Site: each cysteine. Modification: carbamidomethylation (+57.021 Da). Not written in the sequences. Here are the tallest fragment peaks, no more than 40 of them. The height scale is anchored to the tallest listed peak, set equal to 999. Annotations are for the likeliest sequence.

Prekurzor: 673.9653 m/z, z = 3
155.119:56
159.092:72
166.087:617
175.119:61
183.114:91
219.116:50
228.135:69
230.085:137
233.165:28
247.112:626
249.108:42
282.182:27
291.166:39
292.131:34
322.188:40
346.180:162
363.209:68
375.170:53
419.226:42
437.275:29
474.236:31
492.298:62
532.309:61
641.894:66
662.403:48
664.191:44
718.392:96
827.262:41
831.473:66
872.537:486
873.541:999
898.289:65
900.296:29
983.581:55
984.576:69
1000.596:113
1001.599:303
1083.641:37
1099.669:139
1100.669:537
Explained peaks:
291.166,y3 +GSK
419.226,y4 +Q
532.309,y5 +L
718.392,y6 +W
831.473,y7 +L
664.191,b5
827.262,b6 +Y
898.289,b7 +A
159.092,immonium W
Ranking:
  M[+15.9949]NCME[-18.0106]YAYQLWLQGSK (outside chance, 20%)
  MNCM[+15.9949]E[-18.0106]YAYQLWLQGSK (outside chance, 20%)
  something unlisted (uncertain, 60%)
Neutral mass: 2018.874 Da

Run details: Sample organism: Bombyx mori. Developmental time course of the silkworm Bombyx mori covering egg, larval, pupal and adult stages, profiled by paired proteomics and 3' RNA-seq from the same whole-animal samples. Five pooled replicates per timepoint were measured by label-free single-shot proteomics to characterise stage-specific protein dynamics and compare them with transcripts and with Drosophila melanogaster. Sample details: material: whole animal; time: pupa, day 3 post-pupation; stage: pupa. Digestion enzyme: trypsin. Fragment spectra were generated by HCD and measured on Orbitrap Exploris 480.